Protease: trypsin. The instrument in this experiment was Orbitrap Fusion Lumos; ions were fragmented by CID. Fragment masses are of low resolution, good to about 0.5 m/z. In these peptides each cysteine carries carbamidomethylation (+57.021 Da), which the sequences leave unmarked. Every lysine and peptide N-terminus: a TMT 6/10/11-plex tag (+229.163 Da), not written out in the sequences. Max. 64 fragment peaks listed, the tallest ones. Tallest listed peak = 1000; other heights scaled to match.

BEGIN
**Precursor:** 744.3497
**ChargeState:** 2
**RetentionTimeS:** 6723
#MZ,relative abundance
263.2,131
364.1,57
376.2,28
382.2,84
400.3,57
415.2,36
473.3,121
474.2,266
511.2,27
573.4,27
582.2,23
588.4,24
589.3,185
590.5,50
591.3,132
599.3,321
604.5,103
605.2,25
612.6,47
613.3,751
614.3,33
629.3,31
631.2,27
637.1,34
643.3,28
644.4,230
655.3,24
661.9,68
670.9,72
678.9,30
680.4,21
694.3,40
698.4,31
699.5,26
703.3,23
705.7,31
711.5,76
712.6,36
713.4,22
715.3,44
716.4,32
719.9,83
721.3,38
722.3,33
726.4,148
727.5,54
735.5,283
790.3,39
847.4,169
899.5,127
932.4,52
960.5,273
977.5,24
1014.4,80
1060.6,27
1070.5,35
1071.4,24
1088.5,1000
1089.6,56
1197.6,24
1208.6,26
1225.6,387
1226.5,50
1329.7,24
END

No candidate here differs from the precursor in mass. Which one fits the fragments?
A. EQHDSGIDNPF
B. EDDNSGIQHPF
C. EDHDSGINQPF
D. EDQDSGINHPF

B. Matching b and y ions: 5 for A, 15 for B, 7 for C and 8 for D.

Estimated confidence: very strong
Peak annotations: y2 = 263.2, y3-18 = 382.2, y3 = 400.3, b2 = 474.2, y4-17 = 511.2, b3 = 589.3, b9-18^2 = 604.5, b9^2 = 613.3, y6-18 = 680.4, y6 = 698.4, b4 = 703.3, precursor-18^2 = 735.5, b5 = 790.3, b6 = 847.4, y8 = 899.5, a7 = 932.4, b7 = 960.5, y9 = 1014.4, a8 = 1060.6, b8-18 = 1070.5, b8 = 1088.5, b8+i = 1089.6, a9 = 1197.6, b9-17 = 1208.6, b9 = 1225.6, b9+i = 1226.5